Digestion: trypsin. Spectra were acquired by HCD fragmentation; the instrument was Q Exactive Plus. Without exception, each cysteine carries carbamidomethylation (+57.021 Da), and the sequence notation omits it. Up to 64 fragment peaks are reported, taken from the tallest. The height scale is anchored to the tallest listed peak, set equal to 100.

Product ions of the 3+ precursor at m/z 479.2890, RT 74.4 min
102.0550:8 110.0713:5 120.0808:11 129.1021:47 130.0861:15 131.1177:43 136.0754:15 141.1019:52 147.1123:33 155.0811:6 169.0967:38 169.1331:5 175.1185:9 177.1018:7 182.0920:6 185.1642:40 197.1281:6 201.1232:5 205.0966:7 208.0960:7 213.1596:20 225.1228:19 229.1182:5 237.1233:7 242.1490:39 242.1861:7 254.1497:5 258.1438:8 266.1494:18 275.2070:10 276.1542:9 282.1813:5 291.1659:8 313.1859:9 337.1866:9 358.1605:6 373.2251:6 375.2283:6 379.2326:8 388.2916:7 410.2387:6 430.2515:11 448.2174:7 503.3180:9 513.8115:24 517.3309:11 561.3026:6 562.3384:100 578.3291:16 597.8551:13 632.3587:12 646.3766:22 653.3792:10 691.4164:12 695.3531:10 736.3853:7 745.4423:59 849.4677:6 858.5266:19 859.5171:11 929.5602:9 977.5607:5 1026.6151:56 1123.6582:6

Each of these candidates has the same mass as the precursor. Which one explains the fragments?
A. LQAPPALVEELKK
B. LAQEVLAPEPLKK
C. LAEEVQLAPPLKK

Answer: A
Per candidate, the matched b and y ions number 19 for A, 6 for B and 3 for C.

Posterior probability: 99%
Peak assignments:
147.1123 y1
275.2070 y2
388.2916 y3
517.3309 y4
646.3766 y5
745.4423 y6
373.2251 y6^2
858.5266 y7
929.5602 y8
1026.6151 y9
513.8115 y9^2
1123.6582 y10
562.3384 y10^2
375.2283 y10^3
597.8551 y11^2
242.1490 b2
313.1859 b3
410.2387 b4
578.3291 b6
691.4164 b7
129.1021 y1-H2O
130.0861 y1-NH3
225.1228 b2-NH3
561.3026 b6-NH3
141.1019 AP-CO internal
169.0967 AP internal
185.1642 LV-CO internal
201.1232 VE-CO internal
213.1596 LV internal
229.1182 VE internal
242.1861 LK internal
266.1494 APP internal
282.1813 PAL internal
337.1866 APPA internal
358.1605 VEE internal
379.2326 PPAL internal
102.0550 E immonium